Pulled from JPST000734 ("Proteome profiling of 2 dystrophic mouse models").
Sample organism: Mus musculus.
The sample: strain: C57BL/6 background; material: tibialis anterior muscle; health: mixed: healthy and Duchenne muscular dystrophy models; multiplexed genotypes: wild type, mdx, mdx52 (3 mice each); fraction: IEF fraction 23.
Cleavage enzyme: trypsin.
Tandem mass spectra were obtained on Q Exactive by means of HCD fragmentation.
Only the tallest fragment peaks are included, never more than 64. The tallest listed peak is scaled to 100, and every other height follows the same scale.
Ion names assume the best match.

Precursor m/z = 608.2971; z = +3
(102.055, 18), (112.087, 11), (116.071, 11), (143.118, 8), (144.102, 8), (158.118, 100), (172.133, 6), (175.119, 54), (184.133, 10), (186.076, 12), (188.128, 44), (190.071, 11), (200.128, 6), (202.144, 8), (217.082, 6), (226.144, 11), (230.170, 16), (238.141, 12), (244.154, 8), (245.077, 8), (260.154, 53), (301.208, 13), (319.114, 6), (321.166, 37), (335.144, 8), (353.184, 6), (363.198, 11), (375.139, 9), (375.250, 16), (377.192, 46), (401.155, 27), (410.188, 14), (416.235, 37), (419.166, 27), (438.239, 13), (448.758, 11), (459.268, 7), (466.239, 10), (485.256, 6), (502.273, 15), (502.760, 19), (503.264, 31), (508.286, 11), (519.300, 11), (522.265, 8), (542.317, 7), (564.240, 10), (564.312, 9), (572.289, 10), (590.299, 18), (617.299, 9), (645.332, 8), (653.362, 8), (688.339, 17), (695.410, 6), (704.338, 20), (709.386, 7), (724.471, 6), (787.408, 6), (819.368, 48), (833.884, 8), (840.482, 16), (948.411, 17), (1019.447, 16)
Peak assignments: 102.055 Imm-E | 112.087 Imm-R-NH3 | 175.119 y1 | 230.170 tag ion | 260.154 y4^2 | 301.208 b1 | 353.184 y6^2 | 416.235 b2 | 438.239 y8^2 | 485.256 b3-H2O | 502.273 y4-NH3 | 502.760 y9^2 | 503.264 b3 | 519.300 y4 | 572.289 b4-H2O | 590.299 b4 | 617.299 y11^2 | 688.339 y6-NH3 | 704.338 b5 | 787.408 y7-NH3 | 819.368 b6 | 948.411 b7 | 1019.447 b8
Rank 1: [TMT6plex]-ADSSNDEAVADTSRR (0.99)
Modifications: a TMT 6/10/11-plex tag on the N-terminus
Theoretical neutral mass: 1821.8656 Da
Precursor mass error: +2.1 ppm
Cleavages seen: 11 of 14
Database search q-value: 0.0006
Protein: Laminin subunit alpha-4 (Lama4, P97927)
Position in protein: 676-690